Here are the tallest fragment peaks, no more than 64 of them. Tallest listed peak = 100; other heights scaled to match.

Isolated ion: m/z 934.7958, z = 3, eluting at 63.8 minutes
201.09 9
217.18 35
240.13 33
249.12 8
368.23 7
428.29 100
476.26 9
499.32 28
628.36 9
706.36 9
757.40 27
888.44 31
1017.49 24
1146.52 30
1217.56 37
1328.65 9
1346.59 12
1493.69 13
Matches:
1. EKKPAAHVFTAEFEAEEMEEAPAIK | 90%
Modifications: none
Calculated mass: 2801.3582 Da
Explained intensity: 90%
Protein: Ribosome hibernation promoting factor (raiA, A0AAX1K1E3)
Protein positions: 102-126
Observed mass: 2801.366 Da
Residues whose order the peaks leave open: E1-E12, P22-I24
Assigned peaks:
428.29	y4
1217.56	y11
240.13	b2-H2O
888.44	y8
1146.52	y10
499.32	y5
757.40	y7
1017.49	y9
1493.69	y13
1346.59	y12
201.09	internal AE
1328.65	b24 2+
476.26	internal PAAHV
628.36	y6
249.12	internal FT
368.23	b3-H2O

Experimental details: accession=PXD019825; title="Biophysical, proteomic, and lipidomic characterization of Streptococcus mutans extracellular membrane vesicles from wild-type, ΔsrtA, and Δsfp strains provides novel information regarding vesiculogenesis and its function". The biological material was derived from Streptococcus mutans serotype C. Sample conditions: material: cytoplasmic membrane; medium: Terleckyj defined medium; genotype: srtA deletion. Cleaved with trypsin. Measurements were performed with Q Exactive HF as the instrument.